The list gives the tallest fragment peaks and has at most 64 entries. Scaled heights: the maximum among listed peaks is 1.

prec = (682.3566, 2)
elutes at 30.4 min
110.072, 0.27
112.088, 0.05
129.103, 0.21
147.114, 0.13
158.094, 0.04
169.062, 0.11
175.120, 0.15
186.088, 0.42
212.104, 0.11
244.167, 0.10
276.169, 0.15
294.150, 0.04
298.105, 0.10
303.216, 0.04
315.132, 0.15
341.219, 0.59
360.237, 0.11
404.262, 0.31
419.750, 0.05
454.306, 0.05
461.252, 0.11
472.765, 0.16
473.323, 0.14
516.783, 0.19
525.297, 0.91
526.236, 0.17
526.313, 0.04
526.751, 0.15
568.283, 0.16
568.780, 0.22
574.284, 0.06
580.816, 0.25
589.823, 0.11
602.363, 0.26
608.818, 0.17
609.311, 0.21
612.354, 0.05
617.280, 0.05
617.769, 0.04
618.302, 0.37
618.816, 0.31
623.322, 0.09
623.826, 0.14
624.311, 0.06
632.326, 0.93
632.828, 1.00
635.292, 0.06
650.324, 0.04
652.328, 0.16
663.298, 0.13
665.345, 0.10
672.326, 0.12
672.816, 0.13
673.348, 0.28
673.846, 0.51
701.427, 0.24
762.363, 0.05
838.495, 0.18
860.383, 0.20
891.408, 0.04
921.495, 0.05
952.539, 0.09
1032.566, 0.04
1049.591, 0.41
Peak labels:
147.114 y(1) +K
303.216 y(2) +R
360.237 y(3) +G
473.323 y(4) +L
602.363 y(5) +E
701.427 y(6) +V
838.495 y(7) +H
419.750 y(7)^2
952.539 y(8) +N
1049.591 y(9) +P
525.297 y(9)^2
589.823 y(10)^2 +E
186.088 b(2) +AN
315.132 b(3) +E
526.236 b(5) +PN
663.298 b(6) +H
762.363 b(7) +V
891.408 b(8) +E
609.311 b(11)^2 +LGR
129.103 y(1)-H2O
1032.566 y(9)-NH3
516.783 y(9)-NH3^2
580.816 y(10)-H2O^2
169.062 b(2)-NH3
298.105 b(3)-NH3
158.094 a(2)
635.292 a(6)
673.348 precursor-H2O^2
673.846 precursor-NH3^2
212.104 internal PN
110.072 imm H
112.088 imm R-NH3
Sequence: ANEPNHVELGRK (firm, 99%)
Mods: none; Formula: C57H94N20O19; Calculated mass: 1362.7004 Da; Precursor error: -1.3 ppm; Explained intensity: 49%; Backbone bonds with an ion: 10 of 11; Source protein: Vacuolar protein sorting-associated protein 18 homolog (VPS18, Q9P253); Position in protein: 84-95; Protein's organism: Homo sapiens

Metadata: Sample from Homo sapiens. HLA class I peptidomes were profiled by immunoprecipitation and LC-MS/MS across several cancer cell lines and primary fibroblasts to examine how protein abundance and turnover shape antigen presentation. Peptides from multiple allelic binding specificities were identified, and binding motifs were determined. Recorded for this sample: material: cells; extract: HLA class I bound peptides (immunoprecipitation); fraction: SCX fraction 2. The fragmentation method was HCD.